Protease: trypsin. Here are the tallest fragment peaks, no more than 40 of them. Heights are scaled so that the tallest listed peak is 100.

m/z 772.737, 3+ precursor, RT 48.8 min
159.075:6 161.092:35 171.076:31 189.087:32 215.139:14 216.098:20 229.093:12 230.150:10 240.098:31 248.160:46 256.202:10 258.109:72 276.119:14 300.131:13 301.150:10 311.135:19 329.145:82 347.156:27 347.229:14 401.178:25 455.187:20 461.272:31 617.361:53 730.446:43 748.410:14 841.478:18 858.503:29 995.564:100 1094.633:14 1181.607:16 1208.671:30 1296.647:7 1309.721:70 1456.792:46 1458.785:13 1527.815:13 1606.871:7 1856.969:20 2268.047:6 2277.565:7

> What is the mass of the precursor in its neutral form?
(m/z − 1.00728) × 3 = 2315.189 Da.

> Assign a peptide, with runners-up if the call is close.
TSSAITNNAFTNVHQLGVNVTK
ID confidence: very high

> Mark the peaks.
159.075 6 int(SA)
161.092 35 a(2)
171.076 31 b(2)-H2O
189.087 32 b(2)
215.139 14 int(IT)
216.098 20 int(TN)
229.093 12 int(NN)
230.150 10 y(2)-H2O
240.098 31 ?
248.160 46 y(2)
256.202 10 ?
258.109 72 b(3)-H2O
276.119 14 b(3)
300.131 13 int(NNA)
301.150 10 ?
311.135 19 ?
329.145 82 b(4)-H2O
347.156 27 b(4)
347.229 14 y(3)
401.178 25 int(TNNA)
455.187 20 ?
461.272 31 y(4)
617.361 53 y(6)
730.446 43 y(7)
748.410 14 ?
841.478 18 y(8)-NH3
858.503 29 y(8)
995.564 100 y(9)
1094.633 14 y(10)
1181.607 16 ?
1208.671 30 y(11)
1296.647 7 ?
1309.721 70 y(12)
1456.792 46 y(13)
1458.785 13 ?
1527.815 13 y(14)
1606.871 7 ?
1856.969 20 y(17)
2268.047 6 ?
2277.565 7 ?

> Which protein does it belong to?
Serine/threonine protein phosphatase 2A regulatory subunit (G4V7Y4), residues 465 to 486.

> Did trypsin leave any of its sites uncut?
No missed sites.

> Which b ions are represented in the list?
b2, b3 and b4.

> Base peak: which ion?
m/z 995.564 is labelled y(9), which refers to the last 9 residues (HQLGVNVTK), charge 1+.